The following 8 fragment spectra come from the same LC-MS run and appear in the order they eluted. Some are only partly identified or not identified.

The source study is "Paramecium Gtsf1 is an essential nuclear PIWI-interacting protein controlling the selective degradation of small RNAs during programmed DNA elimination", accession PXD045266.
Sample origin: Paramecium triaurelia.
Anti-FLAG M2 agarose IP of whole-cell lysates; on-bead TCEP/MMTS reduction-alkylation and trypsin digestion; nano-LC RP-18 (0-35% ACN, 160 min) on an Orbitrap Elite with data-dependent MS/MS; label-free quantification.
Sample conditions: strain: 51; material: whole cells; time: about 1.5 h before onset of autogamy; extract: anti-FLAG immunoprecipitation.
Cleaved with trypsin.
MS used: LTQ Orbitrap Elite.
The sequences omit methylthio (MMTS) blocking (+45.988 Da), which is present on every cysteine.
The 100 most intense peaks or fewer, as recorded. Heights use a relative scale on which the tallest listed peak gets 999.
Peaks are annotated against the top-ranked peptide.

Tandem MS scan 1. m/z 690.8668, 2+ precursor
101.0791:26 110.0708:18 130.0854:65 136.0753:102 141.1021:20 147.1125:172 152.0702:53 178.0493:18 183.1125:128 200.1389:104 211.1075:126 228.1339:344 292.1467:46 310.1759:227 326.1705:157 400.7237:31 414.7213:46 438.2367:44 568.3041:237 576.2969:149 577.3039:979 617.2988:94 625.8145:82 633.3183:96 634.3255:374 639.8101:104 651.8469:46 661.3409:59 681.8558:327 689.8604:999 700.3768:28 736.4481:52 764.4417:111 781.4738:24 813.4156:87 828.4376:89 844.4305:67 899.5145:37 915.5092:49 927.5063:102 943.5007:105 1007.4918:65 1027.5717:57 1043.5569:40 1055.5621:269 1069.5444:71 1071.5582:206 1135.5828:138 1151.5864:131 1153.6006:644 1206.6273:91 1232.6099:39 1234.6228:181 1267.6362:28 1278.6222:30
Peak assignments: none made
Sequences that fit: no confident match
Measured neutral mass: 1379.719 Da

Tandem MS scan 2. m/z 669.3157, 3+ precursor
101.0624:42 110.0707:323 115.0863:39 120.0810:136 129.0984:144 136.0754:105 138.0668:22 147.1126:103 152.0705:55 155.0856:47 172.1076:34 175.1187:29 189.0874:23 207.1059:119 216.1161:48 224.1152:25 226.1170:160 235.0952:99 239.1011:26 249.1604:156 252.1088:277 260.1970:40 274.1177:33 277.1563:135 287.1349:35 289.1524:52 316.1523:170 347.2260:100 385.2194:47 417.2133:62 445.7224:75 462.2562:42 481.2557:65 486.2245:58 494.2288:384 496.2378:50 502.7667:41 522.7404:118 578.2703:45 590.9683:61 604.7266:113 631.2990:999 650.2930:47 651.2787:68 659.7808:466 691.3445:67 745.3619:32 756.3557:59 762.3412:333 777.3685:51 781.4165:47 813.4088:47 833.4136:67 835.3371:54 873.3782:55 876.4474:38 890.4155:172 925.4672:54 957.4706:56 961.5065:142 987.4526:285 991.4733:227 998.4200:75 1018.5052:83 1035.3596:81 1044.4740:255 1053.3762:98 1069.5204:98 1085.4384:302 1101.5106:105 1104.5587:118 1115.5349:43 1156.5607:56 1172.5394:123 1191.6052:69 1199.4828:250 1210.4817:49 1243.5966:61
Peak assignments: y1 +R 175.1187; y5 631.2990; y5++ 316.1523; y6 +M 762.3412; y7 +Q 890.4155; y8 +P 987.4526; y8++ 494.2288; y9 +G 1044.4740; y9++ 522.7404; y11 +GA 1172.5394; b7 691.3445; b9 +AA 833.4136; b12 +GAG 1018.5052; b13 +P 1115.5349; b14 +Q 1243.5966; y7-NH3 873.3782; b8-NH3 745.3619; int(AGP) 226.1170; immonium Y 136.0754
Sequences that fit:
1) VYTQAGAAAGAGPQMPNMNR at M+1 (prob. 90%)
Monoisotopic mass: 2003.9306 Da
Bonds covered: 8 of 19
Measured neutral mass: 2004.925 Da (M+1 peak)

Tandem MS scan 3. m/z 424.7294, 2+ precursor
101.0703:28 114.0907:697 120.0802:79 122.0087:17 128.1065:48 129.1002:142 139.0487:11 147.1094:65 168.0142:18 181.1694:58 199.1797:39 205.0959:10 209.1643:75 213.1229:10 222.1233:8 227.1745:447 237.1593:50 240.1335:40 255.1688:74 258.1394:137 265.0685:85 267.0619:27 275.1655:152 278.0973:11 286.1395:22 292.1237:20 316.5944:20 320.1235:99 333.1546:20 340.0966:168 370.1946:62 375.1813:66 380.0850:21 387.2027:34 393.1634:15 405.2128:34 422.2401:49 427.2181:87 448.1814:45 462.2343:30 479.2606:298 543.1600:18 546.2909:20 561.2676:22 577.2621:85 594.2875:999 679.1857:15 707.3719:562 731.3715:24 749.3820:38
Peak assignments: y3 +FQK 422.2401; y4 +G 479.2606; y4++ 240.1335; y5 +D 594.2875; y6 +L 707.3719; b2 +(ac)-VL 255.1688; b3 +D 370.1946; b4 +G 427.2181; y3-NH3 405.2128; y4-NH3 462.2343; y5-NH3 577.2621; b2-H2O 237.1593; a1 114.0907; a2 227.1745; int(GF) 205.0959; int(LDG) 286.1395; int(DGF) 320.1235; int(GFQ) 333.1546; int(DGFQ) 448.1814; immonium Q 101.0703; immonium F 120.0802
Sequences that fit:
1) (ac)-VLDGFQK (prob. 85%)
2) something else (prob. 15%)
Monoisotopic mass: 847.4440 Da
Precursor mass error: +0.3 ppm
Bonds covered: 4 of 6
Measured neutral mass: 847.444 Da

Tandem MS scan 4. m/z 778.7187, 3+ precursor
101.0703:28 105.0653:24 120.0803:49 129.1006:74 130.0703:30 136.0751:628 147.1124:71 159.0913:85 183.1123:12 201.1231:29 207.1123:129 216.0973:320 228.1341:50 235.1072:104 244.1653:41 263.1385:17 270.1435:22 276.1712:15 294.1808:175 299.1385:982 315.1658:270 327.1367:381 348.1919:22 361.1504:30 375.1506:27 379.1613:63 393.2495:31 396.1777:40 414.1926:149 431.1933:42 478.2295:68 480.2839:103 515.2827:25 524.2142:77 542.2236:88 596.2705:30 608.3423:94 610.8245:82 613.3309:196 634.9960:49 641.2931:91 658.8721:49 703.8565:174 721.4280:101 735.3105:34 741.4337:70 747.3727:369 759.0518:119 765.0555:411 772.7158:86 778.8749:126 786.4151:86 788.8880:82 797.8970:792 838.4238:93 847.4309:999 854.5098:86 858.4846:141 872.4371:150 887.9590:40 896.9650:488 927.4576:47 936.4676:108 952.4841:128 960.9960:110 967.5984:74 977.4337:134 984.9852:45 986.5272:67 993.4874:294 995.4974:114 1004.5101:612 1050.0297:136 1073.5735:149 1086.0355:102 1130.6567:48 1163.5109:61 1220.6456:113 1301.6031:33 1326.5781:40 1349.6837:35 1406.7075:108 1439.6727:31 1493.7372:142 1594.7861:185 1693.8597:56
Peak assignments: y1 +K 147.1124; y13++ 786.4151; y15++ +GD 872.4371; y16++ +Q 936.4676; y17++ +N 993.4874; y18++ +I 1050.0297; b2 +SF 235.1072; b3 +I 348.1919; y1-H2O 129.1006; y16-H2O++ 927.4576; a2 207.1123; precursor-NH3+++ 772.7158; immonium Q 101.0703; immonium F 120.0803; immonium W 159.0913
Sequences that fit:
1) SFINQGDWGNREDLINDLVK at M+1 (prob. 70%)
2) something else (prob. 30%)
Measured neutral mass: 2333.134 Da (M+1 peak)

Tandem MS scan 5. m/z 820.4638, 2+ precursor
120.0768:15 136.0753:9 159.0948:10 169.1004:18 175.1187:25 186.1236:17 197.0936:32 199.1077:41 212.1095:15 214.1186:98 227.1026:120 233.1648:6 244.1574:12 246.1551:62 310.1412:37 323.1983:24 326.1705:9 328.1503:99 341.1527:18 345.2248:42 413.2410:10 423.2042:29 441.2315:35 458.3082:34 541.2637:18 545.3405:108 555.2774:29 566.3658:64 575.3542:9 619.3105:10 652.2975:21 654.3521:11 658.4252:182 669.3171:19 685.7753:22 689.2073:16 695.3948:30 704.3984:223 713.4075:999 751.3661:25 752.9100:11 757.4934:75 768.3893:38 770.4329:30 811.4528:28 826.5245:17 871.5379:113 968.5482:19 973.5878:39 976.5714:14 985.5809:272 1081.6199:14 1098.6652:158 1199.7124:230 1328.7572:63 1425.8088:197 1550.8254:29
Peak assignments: y1 +R 175.1187; y2 +A 246.1551; y3 +V 345.2248; y4 +L 458.3082; y5 +S 545.3405; y6 +L 658.4252; y7 +V 757.4934; y8 +N 871.5379; y9 +N 985.5809; y10 +L 1098.6652; y11 +T 1199.7124; y12 +E 1328.7572; y13 +P 1425.8088; y13++ 713.4075; y14++ +N 770.4329; b2 +VN 214.1186; b5 +PET 541.2637; b6 +L 654.3521; b7 +N 768.3893; y9-NH3 968.5482; y13-H2O++ 704.3984; b2-NH3 197.0936; b7-NH3 751.3661; a2 186.1236; precursor-NH3++ 811.4528; int(PE-CO) 199.1077; int(PE) 227.1026; int(PET-H2O) 310.1412; int(PET) 328.1503; int(PETL) 441.2315; int(PETLN) 555.2774; int(PETLNN) 669.3171
Sequences that fit:
1) VNPETLNNVLSLVAR at M+1 (prob. 99%)
Monoisotopic mass: 1637.9101 Da
Bonds covered: 14 of 14
Measured neutral mass: 1638.913 Da (M+1 peak)

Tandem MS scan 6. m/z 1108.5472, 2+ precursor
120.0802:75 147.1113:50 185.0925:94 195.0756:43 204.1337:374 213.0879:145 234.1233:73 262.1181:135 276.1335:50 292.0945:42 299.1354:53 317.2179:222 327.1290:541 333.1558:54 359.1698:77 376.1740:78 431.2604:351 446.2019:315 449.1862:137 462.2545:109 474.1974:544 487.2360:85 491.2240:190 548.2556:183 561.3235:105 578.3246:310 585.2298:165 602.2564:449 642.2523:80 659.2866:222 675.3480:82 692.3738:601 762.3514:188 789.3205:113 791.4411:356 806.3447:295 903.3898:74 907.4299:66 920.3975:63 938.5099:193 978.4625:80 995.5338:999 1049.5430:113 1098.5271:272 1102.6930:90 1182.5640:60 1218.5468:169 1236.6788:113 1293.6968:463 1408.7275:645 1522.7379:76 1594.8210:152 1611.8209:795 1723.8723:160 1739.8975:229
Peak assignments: y1 +K 147.1113; y2 +G 204.1337; y3 +I 317.2179; y4 +N 431.2604; y5 +F 578.3246; y6 +N 692.3738; y7 +V 791.4411; y8 +F 938.5099; y9 +G 995.5338; y11 +QI 1236.6788; y12 +G 1293.6968; y15 +GFN 1611.8209; y16 +Q 1739.8975; y19++ +PNF 1049.5430; b2 +DP 213.0879; b3 +N 327.1290; b4 +F 474.1974; b5 +Q 602.2564; b6 +G 659.2866; b7 +F 806.3447; b8 +N 920.3975; b11 +GQI 1218.5468; y6-NH3 675.3480; y15-NH3 1594.8210; b2-H2O 195.0756; b5-NH3 585.2298; b6-NH3 642.2523; b7-NH3 789.3205; a2 185.0925; a3 299.1354; a4 446.2019; precursor-NH3++ 1098.5271; int(NF-CO) 234.1233; int(NF) 262.1181; int(FQ) 276.1335; int(FQG) 333.1558; int(PNF) 359.1698; immonium F 120.0802
Sequences that fit:
1) DPNFQGFNGQIGFVNFNIGK at M+3 (prob. 99%)
Monoisotopic mass: 2212.0702 Da
Bonds covered: 18 of 19
Measured neutral mass: 2215.080 Da (M+3 peak)

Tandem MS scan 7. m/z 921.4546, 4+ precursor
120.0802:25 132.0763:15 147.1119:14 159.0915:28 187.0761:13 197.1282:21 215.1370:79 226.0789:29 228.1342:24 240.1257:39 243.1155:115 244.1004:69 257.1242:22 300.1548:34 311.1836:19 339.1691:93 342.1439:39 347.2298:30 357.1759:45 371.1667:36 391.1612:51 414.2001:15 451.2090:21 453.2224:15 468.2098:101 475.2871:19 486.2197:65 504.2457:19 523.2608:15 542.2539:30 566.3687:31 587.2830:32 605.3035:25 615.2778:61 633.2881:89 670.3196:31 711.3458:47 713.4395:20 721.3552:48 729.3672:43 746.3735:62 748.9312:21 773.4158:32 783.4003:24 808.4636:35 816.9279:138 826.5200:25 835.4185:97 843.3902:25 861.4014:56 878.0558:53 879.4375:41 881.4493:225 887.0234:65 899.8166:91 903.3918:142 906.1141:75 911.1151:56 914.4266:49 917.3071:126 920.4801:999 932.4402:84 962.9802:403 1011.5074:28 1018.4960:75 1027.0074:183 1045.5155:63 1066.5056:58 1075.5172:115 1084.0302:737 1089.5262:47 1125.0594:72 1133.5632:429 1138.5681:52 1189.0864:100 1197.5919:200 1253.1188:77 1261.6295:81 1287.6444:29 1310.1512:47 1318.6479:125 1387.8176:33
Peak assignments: y1 +K 147.1119; y3 +SL 347.2298; y4 +Q 475.2871; y13++ 773.4158; y14++ +S 816.9279; y15++ +E 881.4493; y16++ +Y 962.9802; y17++ +Q 1027.0074; y18++ +N 1084.0302; y19++ +V 1133.5632; y20++ +Q 1197.5919; y21++ +Q 1261.6295; y22++ +N 1318.6479; y22+++ 879.4375; b3 +ELN 357.1759; b4 +E 486.2197; b5 +F 633.2881; b6 +I 746.3735; b7 +D 861.4014; b8 +A 932.4402; b9 +L 1045.5155; y17-NH3++ 1018.4960; y18-NH3++ 1075.5172; y19-NH3++ 1125.0594; y20-NH3++ 1189.0864; y21-NH3++ 1253.1188; y22-NH3++ 1310.1512; b3-H2O 339.1691; b4-H2O 468.2098; b5-H2O 615.2778; b7-H2O 843.3902; b8-H2O 914.4266; a2 215.1370; int(LN) 228.1342; int(QQ) 257.1242; int(IDA) 300.1548; int(NQQ) 371.1667; int(NEF) 391.1612; int(DALN) 414.2001; int(LNEF) 504.2457; immonium F 120.0802
Sequences that fit:
1) ELNEFIDALNQQVNQYESSQQEIKDEIQSLK at M+2 (prob. 99%)
Monoisotopic mass: 3679.7853 Da
Bonds covered: 19 of 30
Source protein: RING-type domain-containing protein (POCTA_138.1.T1310135, A0A8S1XSB0)
Measured neutral mass: 3681.789 Da (M+2 peak)

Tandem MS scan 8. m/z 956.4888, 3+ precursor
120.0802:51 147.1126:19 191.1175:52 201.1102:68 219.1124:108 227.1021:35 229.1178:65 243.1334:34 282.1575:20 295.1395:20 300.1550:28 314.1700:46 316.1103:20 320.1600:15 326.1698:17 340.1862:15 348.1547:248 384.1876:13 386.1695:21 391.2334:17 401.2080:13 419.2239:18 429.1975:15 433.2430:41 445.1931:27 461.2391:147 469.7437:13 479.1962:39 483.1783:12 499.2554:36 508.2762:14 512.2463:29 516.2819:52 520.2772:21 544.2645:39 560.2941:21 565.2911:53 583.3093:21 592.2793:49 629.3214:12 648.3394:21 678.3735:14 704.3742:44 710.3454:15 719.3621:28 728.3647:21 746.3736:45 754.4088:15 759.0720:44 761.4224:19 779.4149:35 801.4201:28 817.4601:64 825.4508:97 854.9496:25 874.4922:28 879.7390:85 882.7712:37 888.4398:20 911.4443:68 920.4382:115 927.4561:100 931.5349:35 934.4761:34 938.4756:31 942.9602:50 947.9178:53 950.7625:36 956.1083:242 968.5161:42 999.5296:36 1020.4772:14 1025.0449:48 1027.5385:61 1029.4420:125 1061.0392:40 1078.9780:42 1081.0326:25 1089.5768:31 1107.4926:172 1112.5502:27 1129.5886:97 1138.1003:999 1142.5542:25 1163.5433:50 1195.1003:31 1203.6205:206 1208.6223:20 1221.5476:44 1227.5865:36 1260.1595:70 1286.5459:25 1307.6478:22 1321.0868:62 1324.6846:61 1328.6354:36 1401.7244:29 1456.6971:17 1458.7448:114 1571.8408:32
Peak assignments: y1 +K 147.1126; y3 +LM 391.2334; y4 +E 520.2772; y5 +Q 648.3394; y6 +L 761.4224; y8 +GL 931.5349; y12 1401.7244; y13 +G 1458.7448; y14 +I 1571.8408; y15++ +H 854.9496; y17++ +LN 968.5161; y18++ +I 1025.0449; y19++ +E 1089.5768; y20++ +P 1138.1003; y21++ +M 1203.6205; y22++ +L 1260.1595; y23++ +E 1324.6846; b2 +FA 219.1124; b3 +E 348.1547; b4 +L 461.2391; b5 +M 592.2793; y20-NH3++ 1129.5886; y21-NH3++ 1195.1003; a2 191.1175; a3 320.1600; a4 433.2430; int(PE) 227.1021; int(EL) 243.1334; int(AEL) 314.1700; int(PEI) 340.1862; int(PEILNH) 704.3742; immonium F 120.0802
Sequences that fit:
1) FAELMPEILNHIGPNQMGLLQELMK at M+1 (prob. 90%)
Monoisotopic mass: 2865.4591 Da
Bonds covered: 17 of 24
Measured neutral mass: 2866.445 Da (M+1 peak)